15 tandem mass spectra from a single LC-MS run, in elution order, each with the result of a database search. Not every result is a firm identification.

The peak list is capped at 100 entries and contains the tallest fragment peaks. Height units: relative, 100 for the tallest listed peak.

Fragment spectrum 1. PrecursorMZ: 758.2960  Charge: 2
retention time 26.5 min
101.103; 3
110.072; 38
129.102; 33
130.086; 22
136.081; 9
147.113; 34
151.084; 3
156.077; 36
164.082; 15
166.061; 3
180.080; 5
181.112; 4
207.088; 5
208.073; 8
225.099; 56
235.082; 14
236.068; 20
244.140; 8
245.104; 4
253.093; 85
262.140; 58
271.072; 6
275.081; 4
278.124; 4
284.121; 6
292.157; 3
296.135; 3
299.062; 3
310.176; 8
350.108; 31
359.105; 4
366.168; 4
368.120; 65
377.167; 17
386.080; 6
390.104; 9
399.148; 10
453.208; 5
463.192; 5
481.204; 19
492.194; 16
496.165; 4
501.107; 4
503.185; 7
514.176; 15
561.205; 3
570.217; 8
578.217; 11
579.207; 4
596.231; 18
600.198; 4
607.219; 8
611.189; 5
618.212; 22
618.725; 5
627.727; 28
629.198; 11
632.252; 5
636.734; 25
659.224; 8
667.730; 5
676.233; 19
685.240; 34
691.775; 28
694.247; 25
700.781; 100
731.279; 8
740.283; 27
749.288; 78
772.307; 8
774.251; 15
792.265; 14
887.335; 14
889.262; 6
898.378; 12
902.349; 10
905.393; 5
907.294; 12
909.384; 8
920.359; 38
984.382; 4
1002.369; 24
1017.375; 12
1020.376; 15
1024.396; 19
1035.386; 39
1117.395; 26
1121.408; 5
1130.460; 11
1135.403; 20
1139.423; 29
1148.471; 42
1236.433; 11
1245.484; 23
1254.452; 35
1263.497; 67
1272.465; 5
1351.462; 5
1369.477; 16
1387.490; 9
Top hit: none found

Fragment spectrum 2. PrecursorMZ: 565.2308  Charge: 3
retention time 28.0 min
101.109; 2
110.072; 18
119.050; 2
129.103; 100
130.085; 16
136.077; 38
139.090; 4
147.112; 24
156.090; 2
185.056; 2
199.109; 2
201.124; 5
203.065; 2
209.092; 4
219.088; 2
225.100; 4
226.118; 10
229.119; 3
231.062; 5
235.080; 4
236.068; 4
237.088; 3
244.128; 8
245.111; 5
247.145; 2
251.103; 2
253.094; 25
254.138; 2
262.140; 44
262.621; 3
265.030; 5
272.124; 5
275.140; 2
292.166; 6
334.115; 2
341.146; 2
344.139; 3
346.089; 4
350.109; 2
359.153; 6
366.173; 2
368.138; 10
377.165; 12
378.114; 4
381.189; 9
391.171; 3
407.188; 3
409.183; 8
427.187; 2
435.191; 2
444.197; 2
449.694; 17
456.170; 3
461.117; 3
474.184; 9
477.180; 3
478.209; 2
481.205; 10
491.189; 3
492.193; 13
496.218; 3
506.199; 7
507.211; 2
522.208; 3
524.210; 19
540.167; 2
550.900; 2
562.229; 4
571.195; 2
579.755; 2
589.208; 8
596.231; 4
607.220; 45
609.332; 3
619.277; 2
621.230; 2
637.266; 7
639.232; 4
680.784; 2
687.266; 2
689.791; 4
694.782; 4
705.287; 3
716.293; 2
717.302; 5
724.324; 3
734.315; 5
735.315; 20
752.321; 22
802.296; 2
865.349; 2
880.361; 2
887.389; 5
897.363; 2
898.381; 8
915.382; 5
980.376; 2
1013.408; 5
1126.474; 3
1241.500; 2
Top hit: no reliable match

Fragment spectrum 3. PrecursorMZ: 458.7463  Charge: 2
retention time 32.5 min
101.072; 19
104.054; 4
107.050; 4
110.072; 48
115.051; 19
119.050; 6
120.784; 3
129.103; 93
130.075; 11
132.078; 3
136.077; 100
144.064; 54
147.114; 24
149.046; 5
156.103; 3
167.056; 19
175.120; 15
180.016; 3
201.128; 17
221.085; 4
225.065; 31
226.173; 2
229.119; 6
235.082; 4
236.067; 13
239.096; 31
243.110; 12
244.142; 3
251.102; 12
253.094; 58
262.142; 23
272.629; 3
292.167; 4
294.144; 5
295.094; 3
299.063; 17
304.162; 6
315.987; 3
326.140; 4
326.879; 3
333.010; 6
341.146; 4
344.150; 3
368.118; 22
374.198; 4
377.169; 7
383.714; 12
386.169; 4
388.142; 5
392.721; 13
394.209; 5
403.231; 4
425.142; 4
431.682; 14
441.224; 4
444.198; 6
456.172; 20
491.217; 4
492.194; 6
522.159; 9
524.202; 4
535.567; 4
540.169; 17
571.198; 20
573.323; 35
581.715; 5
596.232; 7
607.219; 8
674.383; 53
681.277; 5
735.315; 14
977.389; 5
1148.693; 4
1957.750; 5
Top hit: GGQTLGVER (0.85)
Calculated monoisotopic mass: 915.4774 Da
Labelled peaks: 674.383 (y6); 101.072 (imm. Q); 115.051 (b2); 175.120 (y1); 392.721 (y7-H2O 2+); 243.110 (b3); 304.162 (y2); 403.231 (y3)

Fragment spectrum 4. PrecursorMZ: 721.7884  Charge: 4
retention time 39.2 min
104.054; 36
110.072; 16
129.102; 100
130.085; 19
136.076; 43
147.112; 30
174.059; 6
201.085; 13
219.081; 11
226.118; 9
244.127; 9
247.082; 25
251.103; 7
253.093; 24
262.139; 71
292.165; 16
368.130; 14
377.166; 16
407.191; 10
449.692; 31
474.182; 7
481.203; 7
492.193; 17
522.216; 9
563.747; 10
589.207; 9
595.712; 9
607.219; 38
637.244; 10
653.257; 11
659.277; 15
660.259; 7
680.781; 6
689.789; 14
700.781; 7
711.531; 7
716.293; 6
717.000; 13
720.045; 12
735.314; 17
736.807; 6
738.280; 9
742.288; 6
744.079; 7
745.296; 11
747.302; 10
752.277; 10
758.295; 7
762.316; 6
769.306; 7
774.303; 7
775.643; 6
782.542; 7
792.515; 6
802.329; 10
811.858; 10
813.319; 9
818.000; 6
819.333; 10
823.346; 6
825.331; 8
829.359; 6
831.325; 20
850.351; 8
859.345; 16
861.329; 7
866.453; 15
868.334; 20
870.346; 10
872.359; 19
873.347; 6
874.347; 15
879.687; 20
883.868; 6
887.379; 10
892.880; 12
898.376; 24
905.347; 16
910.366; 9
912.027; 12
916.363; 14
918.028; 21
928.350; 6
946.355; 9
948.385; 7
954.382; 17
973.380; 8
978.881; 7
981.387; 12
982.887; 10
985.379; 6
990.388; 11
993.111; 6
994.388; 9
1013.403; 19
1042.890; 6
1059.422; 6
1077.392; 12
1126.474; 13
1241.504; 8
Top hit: not identified

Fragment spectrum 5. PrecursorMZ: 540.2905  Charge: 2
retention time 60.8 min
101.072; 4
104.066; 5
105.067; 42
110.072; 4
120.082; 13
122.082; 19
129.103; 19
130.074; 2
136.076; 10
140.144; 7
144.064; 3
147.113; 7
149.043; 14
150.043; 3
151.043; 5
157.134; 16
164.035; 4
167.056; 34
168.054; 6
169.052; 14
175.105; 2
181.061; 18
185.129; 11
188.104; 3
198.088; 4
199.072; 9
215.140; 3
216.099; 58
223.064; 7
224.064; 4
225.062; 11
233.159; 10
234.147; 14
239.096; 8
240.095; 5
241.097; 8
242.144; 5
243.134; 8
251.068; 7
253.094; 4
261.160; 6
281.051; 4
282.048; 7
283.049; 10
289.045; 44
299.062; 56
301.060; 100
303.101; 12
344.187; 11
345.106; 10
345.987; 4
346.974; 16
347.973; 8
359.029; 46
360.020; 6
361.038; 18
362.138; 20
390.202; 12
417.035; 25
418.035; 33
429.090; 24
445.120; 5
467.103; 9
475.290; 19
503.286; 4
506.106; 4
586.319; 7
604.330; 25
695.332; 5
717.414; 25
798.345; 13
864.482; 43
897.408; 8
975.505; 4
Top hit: SQFIELQSK (0.95)
Calculated monoisotopic mass: 1078.5659 Da
Labelled peaks: 216.099 (b2); 864.482 (y7); 604.330 (y5); 717.414 (y6); 475.290 (y4); 129.103 (y1-H2O); 234.147 (y2); 120.082 (imm. F); 390.202 (internal FIE); 344.187 (y3-H2O); 199.072 (b2-NH3); 147.113 (y1); 586.319 (y5-H2O); 503.286 (internal FIEL); 975.505 (y8-NH3); 198.088 (b2-H2O); 101.072 (imm. Q); 188.104 (a2)

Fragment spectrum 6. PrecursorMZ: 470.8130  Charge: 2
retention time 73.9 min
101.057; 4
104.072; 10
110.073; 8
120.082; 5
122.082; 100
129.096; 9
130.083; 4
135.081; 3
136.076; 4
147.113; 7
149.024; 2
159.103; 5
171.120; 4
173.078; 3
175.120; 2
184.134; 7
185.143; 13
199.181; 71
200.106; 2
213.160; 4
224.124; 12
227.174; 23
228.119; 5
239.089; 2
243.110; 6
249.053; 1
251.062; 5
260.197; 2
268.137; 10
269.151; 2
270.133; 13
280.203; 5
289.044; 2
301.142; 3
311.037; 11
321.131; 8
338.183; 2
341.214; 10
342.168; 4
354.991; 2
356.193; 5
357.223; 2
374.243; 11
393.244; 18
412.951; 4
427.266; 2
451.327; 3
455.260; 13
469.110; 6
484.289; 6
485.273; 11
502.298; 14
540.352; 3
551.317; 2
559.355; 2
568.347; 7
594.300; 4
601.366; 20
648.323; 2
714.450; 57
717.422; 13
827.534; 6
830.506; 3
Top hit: LILVQNIK (0.98)
Calculated monoisotopic mass: 939.6117 Da
Labelled peaks: 199.181 (a2); 714.450 (y6); 227.174 (b2); 601.366 (y5); 502.298 (y4); 455.260 (internal LVQN); 485.273 (y4-NH3); 374.243 (y3); 147.113 (y1); 484.289 (y4-H2O); 827.534 (y7); 356.193 (internal QNI); 260.197 (y2)

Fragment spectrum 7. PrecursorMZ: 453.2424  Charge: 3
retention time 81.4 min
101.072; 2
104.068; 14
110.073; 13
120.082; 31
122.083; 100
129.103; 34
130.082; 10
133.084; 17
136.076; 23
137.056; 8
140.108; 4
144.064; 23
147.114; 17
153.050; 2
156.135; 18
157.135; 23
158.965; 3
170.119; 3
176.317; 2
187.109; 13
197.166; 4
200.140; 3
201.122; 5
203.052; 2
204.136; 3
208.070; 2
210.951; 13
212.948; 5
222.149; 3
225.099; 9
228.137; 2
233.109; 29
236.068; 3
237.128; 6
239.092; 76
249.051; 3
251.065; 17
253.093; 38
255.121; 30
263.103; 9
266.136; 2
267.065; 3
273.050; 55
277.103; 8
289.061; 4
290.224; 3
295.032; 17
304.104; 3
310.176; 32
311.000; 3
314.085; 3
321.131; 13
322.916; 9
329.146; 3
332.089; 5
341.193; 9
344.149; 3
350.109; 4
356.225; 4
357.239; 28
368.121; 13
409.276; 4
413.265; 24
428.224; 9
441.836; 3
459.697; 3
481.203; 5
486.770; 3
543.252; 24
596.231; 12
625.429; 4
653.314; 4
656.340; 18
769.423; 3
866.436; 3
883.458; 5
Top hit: IFDVNLIDSHGK (0.99)
Calculated monoisotopic mass: 1356.7038 Da
Labelled peaks: 129.103 (y1-H2O); 120.082 (imm. F); 543.252 (y5); 656.340 (y6); 147.114 (y1); 187.109 (y2-NH3); 110.073 (imm. H); 341.193 (y3); 428.224 (y4); 883.458 (y8); 769.423 (y7); 204.136 (y2); 866.436 (y8-NH3)

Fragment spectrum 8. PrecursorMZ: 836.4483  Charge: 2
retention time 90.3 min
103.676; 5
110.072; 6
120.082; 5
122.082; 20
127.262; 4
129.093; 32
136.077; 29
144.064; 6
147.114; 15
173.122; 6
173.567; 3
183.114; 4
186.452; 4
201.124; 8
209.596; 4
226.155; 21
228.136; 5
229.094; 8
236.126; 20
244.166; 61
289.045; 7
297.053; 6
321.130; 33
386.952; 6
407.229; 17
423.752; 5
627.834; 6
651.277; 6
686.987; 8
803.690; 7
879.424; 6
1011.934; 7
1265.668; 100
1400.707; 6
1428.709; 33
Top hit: VFQRPVFLYDYPK (0.70)
Labelled peaks: 1265.668 (b10); 244.166 (y2); 1428.709 (b11); 136.077 (imm. Y); 226.155 (y2-H2O); 407.229 (y3); 147.114 (y1); 120.082 (imm. F)

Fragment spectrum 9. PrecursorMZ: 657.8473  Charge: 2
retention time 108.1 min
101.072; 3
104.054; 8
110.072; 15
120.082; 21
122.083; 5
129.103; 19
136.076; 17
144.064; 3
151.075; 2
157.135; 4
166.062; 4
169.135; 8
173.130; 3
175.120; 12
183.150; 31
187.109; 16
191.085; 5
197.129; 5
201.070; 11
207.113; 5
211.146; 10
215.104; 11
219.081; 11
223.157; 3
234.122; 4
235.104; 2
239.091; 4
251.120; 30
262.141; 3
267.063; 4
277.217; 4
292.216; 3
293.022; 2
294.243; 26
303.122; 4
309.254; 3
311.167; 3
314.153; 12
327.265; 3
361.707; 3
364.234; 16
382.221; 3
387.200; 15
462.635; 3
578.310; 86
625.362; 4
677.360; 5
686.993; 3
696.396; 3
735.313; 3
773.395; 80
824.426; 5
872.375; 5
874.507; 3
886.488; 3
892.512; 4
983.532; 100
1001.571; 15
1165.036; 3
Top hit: MSIPIPVTWDR (0.90)
Calculated monoisotopic mass: 1313.6802 Da
Labelled peaks: 983.532 (y8); 773.395 (y6); 387.200 (y6 2+); 175.120 (y1); 314.153 (b3-H2O); 219.081 (b2); 201.070 (b2-H2O); 104.054 (imm. M); 191.085 (a2); 886.488 (y7)

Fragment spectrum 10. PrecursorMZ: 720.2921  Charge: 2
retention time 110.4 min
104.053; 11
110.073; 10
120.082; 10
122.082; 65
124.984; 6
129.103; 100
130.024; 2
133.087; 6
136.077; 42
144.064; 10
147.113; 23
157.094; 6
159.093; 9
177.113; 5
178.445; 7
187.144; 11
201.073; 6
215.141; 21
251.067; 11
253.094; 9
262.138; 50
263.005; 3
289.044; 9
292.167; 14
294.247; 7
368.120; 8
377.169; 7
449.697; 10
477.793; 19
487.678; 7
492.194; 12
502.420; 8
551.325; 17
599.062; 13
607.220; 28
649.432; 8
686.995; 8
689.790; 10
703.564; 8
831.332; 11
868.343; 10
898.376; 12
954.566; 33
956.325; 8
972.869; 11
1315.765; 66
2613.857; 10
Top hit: no reliable match

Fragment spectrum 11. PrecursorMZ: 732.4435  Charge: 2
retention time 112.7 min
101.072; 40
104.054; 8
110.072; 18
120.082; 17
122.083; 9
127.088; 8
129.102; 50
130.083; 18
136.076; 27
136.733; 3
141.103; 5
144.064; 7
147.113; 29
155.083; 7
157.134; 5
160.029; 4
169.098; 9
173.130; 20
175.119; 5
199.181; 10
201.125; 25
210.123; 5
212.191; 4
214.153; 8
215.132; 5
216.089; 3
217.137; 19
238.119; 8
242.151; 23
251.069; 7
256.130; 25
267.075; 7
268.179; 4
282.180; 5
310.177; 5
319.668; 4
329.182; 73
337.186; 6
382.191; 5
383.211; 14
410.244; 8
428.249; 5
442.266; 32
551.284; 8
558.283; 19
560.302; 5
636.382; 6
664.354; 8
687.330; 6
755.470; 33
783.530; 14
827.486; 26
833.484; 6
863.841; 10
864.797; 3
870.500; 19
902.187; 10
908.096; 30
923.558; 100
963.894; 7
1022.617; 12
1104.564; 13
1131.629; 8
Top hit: SLQIVPAPAVDLLK (0.70)
Labelled peaks: 923.558 (y9); 329.182 (b3); 129.102 (y1-H2O); 101.072 (imm. Q); 755.470 (y7); 442.266 (b4); 147.113 (y1); 201.125 (b2); 173.130 (a2); 1022.617 (y10); 551.284 (internal PAPAVD); 337.186 (internal PAPA)

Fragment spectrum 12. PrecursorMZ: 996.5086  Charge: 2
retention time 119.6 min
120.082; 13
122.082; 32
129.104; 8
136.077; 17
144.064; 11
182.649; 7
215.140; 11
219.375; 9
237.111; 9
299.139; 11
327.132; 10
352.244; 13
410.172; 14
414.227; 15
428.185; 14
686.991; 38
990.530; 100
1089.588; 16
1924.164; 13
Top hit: YYTLAQYVPVDSFANLK (0.90)
Calculated monoisotopic mass: 1991.0040 Da
Labelled peaks: 990.530 (y9); 136.077 (imm. Y); 1089.588 (y10); 410.172 (b3-H2O); 428.185 (b3); 120.082 (imm. F); 299.139 (a2); 215.140 (internal TL); 327.132 (b2)

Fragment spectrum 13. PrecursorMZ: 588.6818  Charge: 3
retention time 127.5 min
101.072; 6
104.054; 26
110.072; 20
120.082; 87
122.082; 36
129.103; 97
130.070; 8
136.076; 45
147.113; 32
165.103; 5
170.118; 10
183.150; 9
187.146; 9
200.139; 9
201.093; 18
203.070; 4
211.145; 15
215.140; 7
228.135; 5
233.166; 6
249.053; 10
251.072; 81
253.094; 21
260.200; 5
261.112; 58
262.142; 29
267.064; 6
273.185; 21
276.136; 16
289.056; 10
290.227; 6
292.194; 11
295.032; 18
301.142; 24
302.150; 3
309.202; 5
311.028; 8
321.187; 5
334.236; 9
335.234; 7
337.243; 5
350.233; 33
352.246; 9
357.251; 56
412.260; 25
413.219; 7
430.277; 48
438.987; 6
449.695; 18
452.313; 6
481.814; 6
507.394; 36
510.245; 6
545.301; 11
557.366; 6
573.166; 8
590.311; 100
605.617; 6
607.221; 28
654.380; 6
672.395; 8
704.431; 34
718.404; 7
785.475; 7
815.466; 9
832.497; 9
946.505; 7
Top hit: IKSLETIFQFSIPIK (0.99)
Calculated monoisotopic mass: 1763.0233 Da
Labelled peaks: 129.103 (y1-H2O); 120.082 (imm. F); 357.251 (y3); 704.431 (y6); 147.113 (y1); 832.497 (y7); 815.466 (y7-NH3); 672.395 (b6); 785.475 (b7); 718.404 (y12 2+); 557.366 (y5); 654.380 (b6-H2O); 101.072 (imm. Q); 260.200 (y2)

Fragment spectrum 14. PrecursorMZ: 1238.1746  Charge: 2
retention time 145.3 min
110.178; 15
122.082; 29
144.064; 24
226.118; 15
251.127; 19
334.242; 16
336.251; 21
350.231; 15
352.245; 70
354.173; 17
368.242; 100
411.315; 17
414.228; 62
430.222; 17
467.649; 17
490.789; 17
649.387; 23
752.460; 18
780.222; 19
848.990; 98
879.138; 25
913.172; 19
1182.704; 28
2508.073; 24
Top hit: no peptide assigned

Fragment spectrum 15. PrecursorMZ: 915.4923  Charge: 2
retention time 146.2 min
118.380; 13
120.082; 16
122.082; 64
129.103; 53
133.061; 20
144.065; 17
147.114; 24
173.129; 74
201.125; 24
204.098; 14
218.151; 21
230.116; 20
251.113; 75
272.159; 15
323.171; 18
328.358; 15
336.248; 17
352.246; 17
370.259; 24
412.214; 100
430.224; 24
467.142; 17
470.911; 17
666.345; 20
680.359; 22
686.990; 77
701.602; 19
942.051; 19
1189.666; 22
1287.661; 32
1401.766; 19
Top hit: no peptide assigned

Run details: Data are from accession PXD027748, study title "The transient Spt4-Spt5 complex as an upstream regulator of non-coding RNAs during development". The sample material stems from Paramecium tetraurelia. The study examines the role of the Spt4-Spt5 elongation complex in germline non-coding transcription during meiosis in Paramecium tetraurelia. Cells expressing 3xFLAG-tagged Spt4mB or Spt5m, and control cells, were harvested at the start of the sexual cycle, and anti-FLAG pull-downs were analysed by mass spectrometry to identify interacting proteins. Sample conditions: material: whole-cell extract; time: beginning of sexual cycle (meiosis); medium: WGP medium, then starved; extract: anti-FLAG immunoprecipitate. Digestion was done with trypsin. Source instrument: Q Exactive.